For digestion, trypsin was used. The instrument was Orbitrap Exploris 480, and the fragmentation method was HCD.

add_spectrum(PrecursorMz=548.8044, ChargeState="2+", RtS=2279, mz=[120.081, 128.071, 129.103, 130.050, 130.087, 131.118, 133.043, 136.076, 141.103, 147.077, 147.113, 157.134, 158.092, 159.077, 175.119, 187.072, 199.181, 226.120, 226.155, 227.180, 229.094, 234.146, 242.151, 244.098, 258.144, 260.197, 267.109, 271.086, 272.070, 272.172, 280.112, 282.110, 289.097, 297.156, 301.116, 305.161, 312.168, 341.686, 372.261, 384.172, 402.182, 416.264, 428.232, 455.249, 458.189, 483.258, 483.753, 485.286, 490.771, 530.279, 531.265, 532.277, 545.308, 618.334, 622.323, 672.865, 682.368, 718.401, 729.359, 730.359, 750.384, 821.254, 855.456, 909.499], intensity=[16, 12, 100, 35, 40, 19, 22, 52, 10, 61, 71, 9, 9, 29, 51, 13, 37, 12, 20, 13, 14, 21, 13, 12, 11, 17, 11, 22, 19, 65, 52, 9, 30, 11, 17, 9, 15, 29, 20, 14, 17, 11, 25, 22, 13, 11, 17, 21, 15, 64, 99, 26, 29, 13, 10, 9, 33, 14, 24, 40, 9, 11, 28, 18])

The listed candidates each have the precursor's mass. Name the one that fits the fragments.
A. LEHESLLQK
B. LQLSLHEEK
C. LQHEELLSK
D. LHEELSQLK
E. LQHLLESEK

C: LQHEELLSK. Ion matches (b and y): 1 for A, 4 for B, 7 for C, 3 for D and 5 for E.

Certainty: strong, 95%
Explained peaks:
y1-H2O 129.103
y1-NH3 130.087
y1 147.113
y2 234.146
b2 242.151
y7^2+ 428.232
y8-H2O^2+ 483.258
y8-NH3^2+ 483.753
y6 718.401
b6 750.384
y7 855.456